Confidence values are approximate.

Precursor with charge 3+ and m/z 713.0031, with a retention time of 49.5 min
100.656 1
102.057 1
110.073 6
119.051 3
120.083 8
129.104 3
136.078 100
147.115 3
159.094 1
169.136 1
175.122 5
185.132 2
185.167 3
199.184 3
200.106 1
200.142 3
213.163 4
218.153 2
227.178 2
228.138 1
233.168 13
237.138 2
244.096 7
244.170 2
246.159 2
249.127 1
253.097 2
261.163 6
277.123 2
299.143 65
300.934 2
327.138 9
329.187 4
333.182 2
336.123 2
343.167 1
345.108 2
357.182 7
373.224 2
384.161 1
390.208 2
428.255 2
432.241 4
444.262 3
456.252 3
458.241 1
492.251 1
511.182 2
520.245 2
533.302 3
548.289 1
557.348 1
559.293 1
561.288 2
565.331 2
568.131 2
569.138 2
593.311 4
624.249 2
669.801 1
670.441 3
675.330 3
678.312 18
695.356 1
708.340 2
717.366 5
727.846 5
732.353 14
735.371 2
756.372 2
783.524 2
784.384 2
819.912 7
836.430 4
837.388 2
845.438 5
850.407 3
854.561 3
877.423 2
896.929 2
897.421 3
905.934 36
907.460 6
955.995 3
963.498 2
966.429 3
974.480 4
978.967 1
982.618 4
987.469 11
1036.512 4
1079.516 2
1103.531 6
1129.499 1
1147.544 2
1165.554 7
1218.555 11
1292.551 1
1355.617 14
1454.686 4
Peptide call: YYGDALVHDEEIGNEWAR 99%
Modified residues: none
Chemical formula: C95H133N25O32
Theoretical neutral mass: 2135.9548 Da
Error: +15.3 ppm
Intensity explained: 69%
Bond coverage: 17 of 17
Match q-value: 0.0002
Protein's organism: Brochothrix thermosphacta
Neutral mass: 2135.987 Da
Residues whose order the peaks leave open: none
Fragment ions:
  102.057 E immonium
  110.073 H immonium
  136.078 Y immonium
  159.094 W immonium
  175.122 y1
  185.132 internal-AL
  185.167 internal-LV-CO
  213.163 internal-LV
  237.138 internal-VH
  244.096 internal-NE
  246.159 y2
  253.097 internal-HD
  299.143 a2
  327.138 b2
  336.123 internal-YGD
  357.182 internal-GDAL
  384.161 b3
  432.241 y3
  511.182 internal-HDEE
  561.288 y4
  669.801 y11-NH3++
  675.330 y5
  678.312 y11++
  727.846 y12++
  732.353 y6
  784.384 y13++
  819.912 y14++
  845.438 y7
  877.423 y15++
  896.929 y16-H2O++
  897.421 y16-NH3++
  905.934 y16++
  974.480 y8
  987.469 y17++
  1103.531 y9
  1218.555 y10
  1292.551 b11
  1355.617 y11
  1454.686 y12

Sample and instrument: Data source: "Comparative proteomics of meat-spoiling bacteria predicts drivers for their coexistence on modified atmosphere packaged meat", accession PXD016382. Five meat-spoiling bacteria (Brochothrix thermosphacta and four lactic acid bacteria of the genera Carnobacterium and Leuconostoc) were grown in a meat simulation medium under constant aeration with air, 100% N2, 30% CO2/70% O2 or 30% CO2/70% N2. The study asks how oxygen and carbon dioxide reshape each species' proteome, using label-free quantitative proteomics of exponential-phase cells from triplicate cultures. Conditions of this sample: material: bacterial cells; medium: meat simulation medium; time: exponential growth phase. Cleaved with trypsin. Fragmentation was carried out by HCD, with Q Exactive HF-X as the instrument.